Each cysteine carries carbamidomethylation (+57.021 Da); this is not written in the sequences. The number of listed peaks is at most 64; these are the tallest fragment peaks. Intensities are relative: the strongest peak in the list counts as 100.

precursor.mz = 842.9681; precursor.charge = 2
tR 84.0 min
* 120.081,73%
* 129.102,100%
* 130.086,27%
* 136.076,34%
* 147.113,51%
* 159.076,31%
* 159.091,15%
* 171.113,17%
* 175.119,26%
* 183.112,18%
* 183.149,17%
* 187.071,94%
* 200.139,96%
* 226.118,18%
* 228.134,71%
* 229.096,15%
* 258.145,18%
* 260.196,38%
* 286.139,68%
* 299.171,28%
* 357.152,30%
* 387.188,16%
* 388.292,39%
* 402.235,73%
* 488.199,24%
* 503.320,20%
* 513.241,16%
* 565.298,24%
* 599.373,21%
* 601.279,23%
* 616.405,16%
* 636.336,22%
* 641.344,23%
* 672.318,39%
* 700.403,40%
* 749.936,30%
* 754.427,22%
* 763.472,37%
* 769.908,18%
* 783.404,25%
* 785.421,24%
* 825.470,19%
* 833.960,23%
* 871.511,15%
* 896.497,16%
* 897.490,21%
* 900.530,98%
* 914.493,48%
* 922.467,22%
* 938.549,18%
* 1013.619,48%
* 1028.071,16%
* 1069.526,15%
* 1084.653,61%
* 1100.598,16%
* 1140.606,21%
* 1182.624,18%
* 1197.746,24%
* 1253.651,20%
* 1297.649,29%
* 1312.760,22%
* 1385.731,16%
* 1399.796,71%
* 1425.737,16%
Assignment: DAVSDLAIHFLDKIK
Confidence in the match: 0.99
Other contenders: none
Mods: none | Monoisotopic mass: 1683.9196 Da | Precursor error: +1.2 ppm | Bond coverage: 13 of 14 | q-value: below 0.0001 | Protein: T-complex protein 1 subunit delta (100118805, A0A7M7G3I7) | Position in protein: 298-312 | Protein's organism: Nasonia vitripennis | Order not fixed by the main ion series: D1-A2
Assignments: 129.102 [y1-H2O], 900.530 [y7], 187.071 [b2], 120.081 [Imm-F], 1399.796 [y12], 286.139 [b3], 1084.653 [y9], 147.113 [y1], 1013.619 [y8], 700.403 [y12(2+)], 388.292 [y3], 672.318 [b7], 260.196 [y2], 763.472 [y6], 159.076 [a2], 749.936 [y13(2+)], 1297.649 [b12], 130.086 [y1-NH3], 1197.746 [y10], 488.199 [b5], 833.960 [precursor-H2O(2+)], 601.279 [b6], 1312.760 [y11], 922.467 [b9], 599.373 [y10(2+)], 503.320 [y4], 1182.624 [b11], 258.145 [a3], 769.908 [b14(2+)], 171.113 [int. AV], 387.188 [int. SDLA], 616.405 [y5], 1425.737 [b13], 1069.526 [b10]

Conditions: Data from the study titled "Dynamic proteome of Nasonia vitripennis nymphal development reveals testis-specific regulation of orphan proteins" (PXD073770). Species of origin: Nasonia vitripennis. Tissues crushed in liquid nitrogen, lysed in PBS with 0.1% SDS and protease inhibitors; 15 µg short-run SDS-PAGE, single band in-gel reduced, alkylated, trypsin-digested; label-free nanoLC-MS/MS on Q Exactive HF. The protease here was trypsin. The instrument was Q Exactive HF.